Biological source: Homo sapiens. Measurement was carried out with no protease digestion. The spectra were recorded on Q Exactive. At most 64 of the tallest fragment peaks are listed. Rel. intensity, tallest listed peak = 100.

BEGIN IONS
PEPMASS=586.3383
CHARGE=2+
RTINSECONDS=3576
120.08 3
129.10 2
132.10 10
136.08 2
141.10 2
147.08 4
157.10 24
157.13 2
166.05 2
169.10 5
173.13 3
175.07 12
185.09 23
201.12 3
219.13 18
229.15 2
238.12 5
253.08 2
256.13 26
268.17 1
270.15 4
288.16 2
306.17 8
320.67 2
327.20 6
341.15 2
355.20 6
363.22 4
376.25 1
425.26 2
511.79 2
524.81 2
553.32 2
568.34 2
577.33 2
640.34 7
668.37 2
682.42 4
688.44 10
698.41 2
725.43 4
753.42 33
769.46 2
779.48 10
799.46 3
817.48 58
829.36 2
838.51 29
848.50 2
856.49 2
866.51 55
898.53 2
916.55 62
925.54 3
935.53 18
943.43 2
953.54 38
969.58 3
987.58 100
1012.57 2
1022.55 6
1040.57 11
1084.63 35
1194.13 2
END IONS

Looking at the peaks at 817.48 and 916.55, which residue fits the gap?
The observed gap, 99.07, agrees with the residue mass of valine (V), 99.07.

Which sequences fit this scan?
1. SPAVERLISSL (99%)

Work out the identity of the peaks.
132.10: y_1, 141.10: int(PA-28), 147.08: int(SS-28), 157.10: a_2, 169.10: int(PA), 175.07: int(SS), 185.09: b_2, 201.12: y_2-18, 219.13: y_2, 238.12: b_3-18, 256.13: b_3, 268.17: int(PAV), 288.16: y_3-18, 306.17: y_3, 320.67: b_6^2, 327.20: a_4, 355.20: b_4, 511.79: b_10-18^2, 577.33: precursor-18^2, 640.34: b_6, 688.44: y_6, 725.43: a_7, 753.42: b_7, 799.46: y_7-18, 817.48: y_7, 838.51: a_8, 848.50: b_8-18, 866.51: b_8, 898.53: y_8-18, 916.55: y_8, 925.54: a_9, 935.53: b_9-18, 953.54: b_9, 969.58: y_9-18, 987.58: y_9, 1022.55: b_10-18, 1040.57: b_10

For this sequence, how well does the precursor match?
Computed m/z 586.3377, giving +1.0 ppm error.

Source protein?
Zinc phosphodiesterase ELAC protein 2 (ELAC2, Q9BQ52), residues 618 to 628.

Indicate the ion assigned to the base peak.
That peak, m/z 987.58, is y_9: the last 9 residues (AVERLISSL), charge 1+.

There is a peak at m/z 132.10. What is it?
It is y_1 at m/z 132.10: the last residue (L), charge 1+.